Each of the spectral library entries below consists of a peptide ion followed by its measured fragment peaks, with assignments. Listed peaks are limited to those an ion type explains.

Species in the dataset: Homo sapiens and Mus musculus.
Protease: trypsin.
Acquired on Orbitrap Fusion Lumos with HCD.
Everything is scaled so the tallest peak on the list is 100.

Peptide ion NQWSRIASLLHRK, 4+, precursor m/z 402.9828
BEGIN PEAKS
147.113 : 43.0 "y(1)";
159.092 : 22.0 "Imm-W";
220.640 : 17.3 "y(3)++";
226.082 : 15.0 "b(2)-NH3";
277.182 : 21.8 "y(4)++";
303.214 : 20.2 "y(2)";
394.248 : 47.1 "y(10)+++";
440.273 : 100.0 "y(3)";
456.273 : 18.8 "y(11)+++";
553.358 : 45.2 "y(4)";
590.867 : 19.4 "y(10)++";
666.443 : 14.7 "y(5)";
753.470 : 13.3 "y(6)"
END PEAKS
Probability correct: 0.99

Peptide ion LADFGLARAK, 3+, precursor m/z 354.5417
BEGIN PEAKS
147.113 : 2.1 "y(1)";
157.134 : 14.2 "a(2)";
159.077 : 4.4 "int AD-CO";
177.103 : 1.9 "int FG-CO";
185.129 : 5.4 "b(2)";
187.072 : 5.8 "int AD";
200.140 : 1.2 "y(2)-H2O";
205.098 : 3.6 "int FG";
218.150 : 2.1 "y(2)";
228.146 : 1.1 "int AR";
235.108 : 42.9 "int DF-CO";
263.103 : 6.0 "int DF";
279.691 : 3.0 "y(5)++";
300.156 : 1.6 "b(3)";
308.201 : 6.7 "y(6)++";
318.182 : 1.0 "int FGL";
320.125 : 7.2 "int DFG";
357.225 : 1.5 "y(3)-NH3";
374.252 : 4.8 "y(3)";
381.736 : 20.7 "y(7)++";
391.162 : 2.3 "int ADFG";
398.252 : 4.0 "int GLAR";
427.278 : 2.1 "y(4)-H2O";
428.262 : 4.1 "y(4)-NH3";
439.249 : 6.4 "y(8)++";
445.289 : 34.5 "y(4)";
465.763 : 1.1 "y(9)-H2O++";
474.768 : 4.5 "y(9)++";
541.347 : 1.7 "y(5)-NH3";
558.373 : 21.5 "y(5)";
598.369 : 8.0 "y(6)-NH3";
615.394 : 100.0 "y(6)";
745.437 : 2.0 "y(7)-NH3";
762.463 : 20.8 "y(7)";
877.490 : 5.2 "y(8)"
END PEAKS
Probability correct: 0.99